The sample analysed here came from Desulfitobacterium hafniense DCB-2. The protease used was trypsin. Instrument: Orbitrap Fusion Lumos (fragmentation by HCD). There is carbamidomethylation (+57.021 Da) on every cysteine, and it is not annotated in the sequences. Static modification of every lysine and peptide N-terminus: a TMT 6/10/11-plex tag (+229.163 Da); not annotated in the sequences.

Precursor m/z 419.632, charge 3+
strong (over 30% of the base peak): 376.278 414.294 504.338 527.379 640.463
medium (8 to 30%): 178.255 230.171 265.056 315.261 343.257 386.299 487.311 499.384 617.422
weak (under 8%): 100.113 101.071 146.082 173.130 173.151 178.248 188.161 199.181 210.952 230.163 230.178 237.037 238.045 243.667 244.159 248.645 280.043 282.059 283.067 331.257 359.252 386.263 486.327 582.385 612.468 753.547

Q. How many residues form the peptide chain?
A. 7 residues long.

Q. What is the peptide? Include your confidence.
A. LALLLQK
Probability: 99%

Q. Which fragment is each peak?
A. immonium Q = 101.071, intact tag = 230.171, y2-NH3++ = 244.159, a1 = 315.261, b1 = 343.257, y1-NH3 = 359.252, y1 = 376.278, a2 = 386.299, b2 = 414.294, y2-H2O = 486.327, y2-NH3 = 487.311, a3 = 499.384, y2 = 504.338, b3 = 527.379, a4 = 612.468, y3 = 617.422, b4 = 640.463, b5 = 753.547

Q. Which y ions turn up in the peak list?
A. y1, y2 and y3.